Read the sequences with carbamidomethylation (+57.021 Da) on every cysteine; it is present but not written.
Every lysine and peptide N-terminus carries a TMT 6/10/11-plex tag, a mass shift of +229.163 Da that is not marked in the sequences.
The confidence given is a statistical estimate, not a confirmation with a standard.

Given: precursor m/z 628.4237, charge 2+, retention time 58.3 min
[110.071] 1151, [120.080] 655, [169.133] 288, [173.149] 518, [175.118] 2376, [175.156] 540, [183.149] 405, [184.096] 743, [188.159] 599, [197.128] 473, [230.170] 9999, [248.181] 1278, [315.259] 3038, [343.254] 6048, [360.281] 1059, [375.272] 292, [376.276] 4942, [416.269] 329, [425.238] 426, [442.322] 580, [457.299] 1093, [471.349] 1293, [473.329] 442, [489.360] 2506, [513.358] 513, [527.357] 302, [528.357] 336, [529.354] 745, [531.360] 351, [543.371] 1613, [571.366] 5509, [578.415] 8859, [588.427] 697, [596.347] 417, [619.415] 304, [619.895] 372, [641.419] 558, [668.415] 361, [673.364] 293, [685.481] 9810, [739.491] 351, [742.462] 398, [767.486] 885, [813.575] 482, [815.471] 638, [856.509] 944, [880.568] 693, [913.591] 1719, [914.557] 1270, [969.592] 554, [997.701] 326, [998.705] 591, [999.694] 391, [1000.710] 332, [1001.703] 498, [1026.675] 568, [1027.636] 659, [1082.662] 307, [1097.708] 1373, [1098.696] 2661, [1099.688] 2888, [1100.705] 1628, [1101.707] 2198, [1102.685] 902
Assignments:
169.133	internal-VP-CO
197.128	internal-VP
230.170	tag ion
315.259	a1+
343.254	b1+
376.276	y1+
425.238	internal-EVPV
457.299	y6++
471.349	y2-H2O+
489.360	y2+
543.371	a3+
571.366	b3+
588.427	y3+
619.415	p-H2O++
668.415	b4+
685.481	y4+
739.491	a5+
767.486	b5+
880.568	b6+
913.591	y6+
Peptide call: IEVPVLK [80%]
Observed mass: 1254.833 Da

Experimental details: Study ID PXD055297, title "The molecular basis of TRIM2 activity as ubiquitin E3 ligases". Species listed for the study: Homo sapiens and Mus musculus. Proteolysis: trypsin. Fragmented using HCD.